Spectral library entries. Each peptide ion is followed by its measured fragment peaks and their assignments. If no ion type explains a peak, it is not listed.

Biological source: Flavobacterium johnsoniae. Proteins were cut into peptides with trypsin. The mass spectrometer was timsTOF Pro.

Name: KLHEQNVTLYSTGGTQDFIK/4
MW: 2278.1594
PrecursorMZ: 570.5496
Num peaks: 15
474.743 106 y9-H2O²⁺
510.259 159 b14³⁺
522.287 242 y4
523.782 122 b9-NH3²⁺
532.297 793 b9²⁺
613.828 280 b10²⁺
650.348 305 y5
750.394 163 b6
808.423 148 y7
849.456 999 b7
865.446 445 y8
932.500 386 b8-H2O
950.505 767 b8
1045.583 602 b9-H2O
1063.591 310 b9
Confidence: secure

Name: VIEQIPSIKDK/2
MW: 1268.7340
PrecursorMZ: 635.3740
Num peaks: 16
213.159 42 b2
298.179 37 int(IPS)
342.200 71 b3
452.251 46 b4-H2O
470.265 68 b4
503.321 35 y4
520.292 95 y9-H2O²⁺
583.346 152 b5
687.403 999 y6
800.482 196 y7
911.510 86 y8-NH3
928.533 109 y8
1040.567 59 y9-NH3
1057.595 183 y9
1170.683 50 y10
1269.742 480 parent
Confidence: secure